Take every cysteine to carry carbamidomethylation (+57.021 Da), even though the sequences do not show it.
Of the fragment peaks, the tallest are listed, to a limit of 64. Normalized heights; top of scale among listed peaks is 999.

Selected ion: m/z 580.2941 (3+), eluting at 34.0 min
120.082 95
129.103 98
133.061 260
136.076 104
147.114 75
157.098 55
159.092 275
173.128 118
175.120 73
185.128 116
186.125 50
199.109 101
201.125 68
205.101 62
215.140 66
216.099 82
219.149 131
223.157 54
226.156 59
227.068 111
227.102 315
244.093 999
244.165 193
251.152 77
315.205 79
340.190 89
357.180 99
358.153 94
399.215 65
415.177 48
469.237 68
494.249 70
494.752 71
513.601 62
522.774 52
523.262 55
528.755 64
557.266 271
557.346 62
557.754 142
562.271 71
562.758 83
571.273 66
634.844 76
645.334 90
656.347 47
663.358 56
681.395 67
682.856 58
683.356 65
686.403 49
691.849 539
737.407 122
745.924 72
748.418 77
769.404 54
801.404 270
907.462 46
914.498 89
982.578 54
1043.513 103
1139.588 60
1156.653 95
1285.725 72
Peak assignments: 147.114: y1 +K; 244.165: y2 +P; 315.205: y3 +A; 557.346: y4 +K(+114.04); 686.403: y5 +E; 914.498: y7 +NN; 1043.513: y8 +E; 691.849: y11++ +PEL; 748.418: y12++ +I; 244.093: b2 +DQ; 357.180: b3 +I; 129.103: y1-H2O; 226.156: y2-H2O; 1139.588: y9-NH3; 682.856: y11-H2O++; 683.356: y11-NH3++; 227.068: b2-NH3; 216.099: a2; 340.190: internal-IPE; 469.237: internal-PELE; 557.266: internal-NEK(+114.04)A
Interpretation: DQIPELENNEK(+114.04)APK
Probability: 99%
Could also be: none
PTMs: a diglycine remnant of ubiquitin on K11; Chemical formula: C73H119N21O28; Theoretical neutral mass: 1737.8533 Da; Error: +4.1 ppm; Cleavages seen: 9 of 13; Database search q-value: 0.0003; Source protein: Myc proto-oncogene protein (MYC, P01106); Protein positions: 394-407; Order taken from the database: D1-Q2, P4-L6

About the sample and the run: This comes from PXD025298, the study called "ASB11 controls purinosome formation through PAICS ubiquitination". Organism(s): Homo sapiens. enzyme=trypsin. Frag. method: HCD.